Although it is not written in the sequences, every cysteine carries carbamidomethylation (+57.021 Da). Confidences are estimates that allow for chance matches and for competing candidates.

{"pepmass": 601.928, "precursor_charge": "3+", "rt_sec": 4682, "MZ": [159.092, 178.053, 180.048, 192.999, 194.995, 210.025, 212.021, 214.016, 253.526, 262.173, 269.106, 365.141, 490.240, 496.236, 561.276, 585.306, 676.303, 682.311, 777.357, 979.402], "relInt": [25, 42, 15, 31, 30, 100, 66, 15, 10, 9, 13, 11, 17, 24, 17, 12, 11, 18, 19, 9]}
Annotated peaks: {"159.092": "imm W", "269.106": "b2", "365.141": "b3-H2O", "490.240": "y4", "496.236": "b4", "561.276": "y5", "676.303": "y6", "682.311": "b5", "777.357": "y7"}
Rank 1: HMNLWETDTDASNNR [99%]
PTMs: none
Formula: C73H110N24O28S
Calculated monoisotopic mass: 1802.7642 Da
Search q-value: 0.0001
Neutral mass: 1802.762 Da
Order not fixed by the main ion series: H1-M2, N3-L4, E6-D8, S12-R15

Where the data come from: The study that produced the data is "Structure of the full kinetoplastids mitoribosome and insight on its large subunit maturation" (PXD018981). Species in the dataset: Leishmania tarentolae and Trypanosoma cruzi cruzi. The digesting enzyme was trypsin. Mass spectrometer used: Q Exactive.